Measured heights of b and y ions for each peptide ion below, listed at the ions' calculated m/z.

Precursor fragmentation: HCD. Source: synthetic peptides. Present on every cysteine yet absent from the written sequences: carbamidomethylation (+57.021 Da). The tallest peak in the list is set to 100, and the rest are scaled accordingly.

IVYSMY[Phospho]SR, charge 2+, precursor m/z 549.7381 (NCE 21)
175.119; 3 <y(1)>
213.160; 44 <b(2)>
262.151; 1 <y(2)>
376.223; 6 <b(3)>
443.662; 34 <y(6)^2>
463.255; 2 <b(4)>
493.196; 3 <y(7)^2>
505.181; 7 <y(3)>
636.221; 9 <y(4)>
723.253; 29 <y(5)>
886.316; 100 <y(6)>
985.385; 6 <y(7)>

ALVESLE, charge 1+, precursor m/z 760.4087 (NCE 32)
148.060; 28 <y(1)>
185.128; 100 <b(2)>
261.145; 33 <y(2)>
284.197; 72 <b(3)>
348.177; 11 <y(3)>
413.239; 22 <b(4)>
477.219; 9 <y(4)>
500.271; 21 <b(5)>
576.288; 2 <y(5)>
613.356; 4 <b(6)>

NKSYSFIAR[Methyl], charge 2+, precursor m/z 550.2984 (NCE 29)
189.135; 6 <y(1)>
243.145; 20 <b(2)>
260.172; 2 <y(2)>
330.177; 11 <b(3)>
373.256; 3 <y(3)>
493.277; 16 <y(8)^2>
520.324; 7 <y(4)>
580.273; 1 <b(5)>
607.356; 21 <y(5)>
770.420; 41 <y(6)>
840.425; 3 <b(7)>
857.452; 100 <y(7)>

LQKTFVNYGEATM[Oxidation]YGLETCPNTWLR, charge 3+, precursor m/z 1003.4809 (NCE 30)
175.119; 20 <y(1)>
242.150; 19 <b(2)>
288.203; 13 <y(2)>
370.245; 6 <b(3)>
393.716; 6 <y(6)^2>
471.293; 8 <b(4)>
473.732; 4 <y(7)^2>
474.282; 11 <y(3)>
575.330; 7 <y(4)>
618.361; 3 <b(5)>
676.846; 5 <b(12)^2>
689.373; 4 <y(5)>
717.429; 11 <b(6)>
786.426; 100 <y(6)>
831.472; 7 <b(7)>
946.456; 49 <y(7)>
994.536; 8 <b(8)>
1047.504; 71 <y(8)>
1160.535; 3 <b(20)^2>
1176.547; 61 <y(9)>
1180.600; 7 <b(10)>
1251.637; 4 <b(11)>
1289.631; 20 <y(10)>
1346.652; 42 <y(11)>
1352.684; 5 <b(12)>
1509.715; 18 <y(12)>
1656.751; 3 <y(13)>

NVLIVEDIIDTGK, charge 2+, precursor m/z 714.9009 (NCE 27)
204.134; 4 <y(2)>
214.119; 87 <b(2)>
305.182; 8 <y(3)>
327.203; 99 <b(3)>
420.209; 15 <y(4)>
440.287; 28 <b(4)>
495.261; 2 <y(9)^2>
533.293; 9 <y(5)>
539.355; 6 <b(5)>
551.803; 2 <y(10)^2>
608.345; 4 <y(11)^2>
646.377; 7 <y(6)>
668.398; 2 <b(6)>
761.404; 15 <y(7)>
783.425; 2 <b(7)>
890.447; 38 <y(8)>
896.509; 2 <b(8)>
989.515; 100 <y(9)>
1102.599; 65 <y(10)>
1215.683; 61 <y(11)>

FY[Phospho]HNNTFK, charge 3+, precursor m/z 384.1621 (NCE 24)
147.113; 34 <y(1)>
264.586; 19 <b(3)^2>
294.181; 31 <y(2)>
321.607; 23 <b(4)^2>
378.629; 18 <b(5)^2>
380.690; 11 <y(6)^2>
395.229; 23 <y(3)>
429.153; 14 <b(6)^2>
502.205; 100 <y(7)^2>
509.272; 17 <y(4)>
528.164; 32 <b(3)>
623.315; 13 <y(5)>
642.207; 13 <b(4)>
756.250; 8 <b(5)>
857.298; 10 <b(6)>

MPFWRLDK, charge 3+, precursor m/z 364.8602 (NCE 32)
147.113; 51 <y(1)>
262.140; 11 <y(2)>
359.206; 11 <y(5)^2>
375.224; 9 <y(3)>
432.740; 33 <y(6)^2>
481.266; 15 <y(7)^2>
531.325; 19 <y(4)>
717.404; 98 <y(5)>
864.473; 100 <y(6)>